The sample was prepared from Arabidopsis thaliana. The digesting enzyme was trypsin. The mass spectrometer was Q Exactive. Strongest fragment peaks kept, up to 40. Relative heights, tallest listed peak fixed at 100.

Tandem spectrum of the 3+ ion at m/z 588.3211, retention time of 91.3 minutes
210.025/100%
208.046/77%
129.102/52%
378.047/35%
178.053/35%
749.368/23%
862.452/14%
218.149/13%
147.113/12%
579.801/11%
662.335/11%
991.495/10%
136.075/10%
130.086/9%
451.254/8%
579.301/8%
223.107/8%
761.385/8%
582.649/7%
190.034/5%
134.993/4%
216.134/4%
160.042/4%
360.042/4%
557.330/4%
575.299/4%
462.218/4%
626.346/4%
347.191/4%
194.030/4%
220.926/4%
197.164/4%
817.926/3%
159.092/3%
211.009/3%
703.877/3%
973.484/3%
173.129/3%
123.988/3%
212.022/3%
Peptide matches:
1) KLDTVSKELSSLDEAK (confidence 99%)
Modified residues: none | Theoretical neutral mass: 1761.9360 Da | Matched intensity: 37% | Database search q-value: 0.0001 | Observed mass: 1761.941 Da
Peaks accounted for:
y1-18: 129.102
y7: 749.368
y8: 862.452
y2: 218.149
y1: 147.113
y6: 662.335
y9: 991.495
y1-17: 130.086
b8^2: 451.254
y14^2: 761.385
precursor-17^3: 582.649
b5: 557.330
y5: 575.299
y4: 462.218
b6-18: 626.346
y3: 347.191
y15^2: 817.926
y13^2: 703.877
y9-18: 973.484